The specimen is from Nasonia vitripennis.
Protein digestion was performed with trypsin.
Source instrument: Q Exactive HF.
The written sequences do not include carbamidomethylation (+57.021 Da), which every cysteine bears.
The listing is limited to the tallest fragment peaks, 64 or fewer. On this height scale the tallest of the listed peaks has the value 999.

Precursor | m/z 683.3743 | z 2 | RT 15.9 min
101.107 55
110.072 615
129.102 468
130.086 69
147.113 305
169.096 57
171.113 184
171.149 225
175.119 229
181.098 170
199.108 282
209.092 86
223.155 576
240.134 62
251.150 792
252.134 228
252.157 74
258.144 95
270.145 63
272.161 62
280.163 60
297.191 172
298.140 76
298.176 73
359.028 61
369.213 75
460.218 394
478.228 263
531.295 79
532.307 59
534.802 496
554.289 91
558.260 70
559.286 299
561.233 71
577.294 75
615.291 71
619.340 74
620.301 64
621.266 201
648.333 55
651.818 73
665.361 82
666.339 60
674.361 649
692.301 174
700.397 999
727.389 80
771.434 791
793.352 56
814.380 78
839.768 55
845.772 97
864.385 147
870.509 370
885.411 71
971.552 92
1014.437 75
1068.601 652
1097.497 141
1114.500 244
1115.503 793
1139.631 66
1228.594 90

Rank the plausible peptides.
EPAPTVAPAKEQK, confident, 99%

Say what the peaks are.
* 101.107 = imm. K
* 129.102 = y1-18
* 130.086 = y1-17
* 147.113 = y1
* 169.096 = internal PA
* 171.113 = internal VA
* 199.108 = a2
* 209.092 = b2-18
* 240.134 = internal APA
* 258.144 = y2-17
* 270.145 = a3
* 272.161 = internal TVA
* 280.163 = internal PTV-18
* 297.191 = internal PAK
* 298.140 = b3
* 298.176 = internal PTV
* 369.213 = internal APTV
* 478.228 = b5-18
* 532.307 = y4
* 534.802 = y10(2+)
* 554.289 = internal PAKEQ
* 577.294 = b6-18
* 648.333 = b7-18
* 666.339 = b7
* 674.361 = precursor-18(2+)
* 700.397 = y6
* 771.434 = y7
* 870.509 = y8
* 971.552 = y9
* 1068.601 = y10
* 1139.631 = y11

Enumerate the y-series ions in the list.
y1, y4, y6, y7, y8, y9, y10 and y11.

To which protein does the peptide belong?
Microtubule-associated protein futsch (A0A7M7HGD8), residues 1245 to 1257 (other genes whose proteins hold it: 1).